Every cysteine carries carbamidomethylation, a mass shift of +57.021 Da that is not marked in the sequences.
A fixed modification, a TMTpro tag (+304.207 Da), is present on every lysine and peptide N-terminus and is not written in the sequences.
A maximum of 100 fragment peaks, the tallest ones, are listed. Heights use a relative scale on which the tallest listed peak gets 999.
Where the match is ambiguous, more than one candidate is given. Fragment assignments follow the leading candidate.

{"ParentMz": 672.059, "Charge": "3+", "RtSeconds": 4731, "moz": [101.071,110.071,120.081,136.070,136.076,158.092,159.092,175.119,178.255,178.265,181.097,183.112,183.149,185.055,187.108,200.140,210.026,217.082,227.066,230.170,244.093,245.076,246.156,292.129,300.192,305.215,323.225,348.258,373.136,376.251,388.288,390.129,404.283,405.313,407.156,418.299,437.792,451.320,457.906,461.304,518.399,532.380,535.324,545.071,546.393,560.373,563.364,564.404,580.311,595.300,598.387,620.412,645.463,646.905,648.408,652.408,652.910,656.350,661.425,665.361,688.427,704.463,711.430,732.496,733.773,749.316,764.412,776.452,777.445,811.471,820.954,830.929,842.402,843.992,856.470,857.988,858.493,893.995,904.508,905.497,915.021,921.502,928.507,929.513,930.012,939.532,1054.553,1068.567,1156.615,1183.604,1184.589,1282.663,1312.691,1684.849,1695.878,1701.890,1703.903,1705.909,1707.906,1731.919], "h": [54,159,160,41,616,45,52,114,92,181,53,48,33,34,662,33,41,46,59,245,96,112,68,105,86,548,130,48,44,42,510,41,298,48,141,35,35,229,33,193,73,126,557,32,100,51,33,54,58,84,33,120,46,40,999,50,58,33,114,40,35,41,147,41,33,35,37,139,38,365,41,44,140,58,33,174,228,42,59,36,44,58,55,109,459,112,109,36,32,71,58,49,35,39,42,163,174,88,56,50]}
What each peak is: 187.108 y2, 300.192 y3, 732.496 y4, 404.283 b1, 535.324 b2, 648.408 b3, 811.471 b4, 939.532 b5, 1054.553 b6, 1183.604 b7, 1282.663 b8, 857.988 b9^2+, 620.412 a3, 373.136 internal QDE, 407.156 internal YQD, 645.463 internal VKL, 661.425 internal EVK, 776.452 internal DEVK, 101.071 imm. Q, 136.076 imm. Y, 305.215 cleaved tag, 858.493 b9^2+ iso1
Possible peptides:
  VMIYQDEVKLPA (99%)
Mods: only the fixed ones
Chemical formula: C80[13C]14H154N16[15N]4O25S
Theoretical neutral mass: 2013.1466 Da
Share of listed intensity explained: 47%

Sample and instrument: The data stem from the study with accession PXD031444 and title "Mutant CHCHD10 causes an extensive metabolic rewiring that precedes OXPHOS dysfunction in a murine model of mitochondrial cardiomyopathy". The biological source of the sample is Mus musculus. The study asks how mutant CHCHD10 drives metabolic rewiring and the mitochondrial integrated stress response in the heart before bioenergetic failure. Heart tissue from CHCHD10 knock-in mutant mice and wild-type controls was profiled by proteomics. Recorded for this sample: material: heart. Digestion enzyme: trypsin. Instrument: Orbitrap Fusion Lumos (fragmentation by HCD).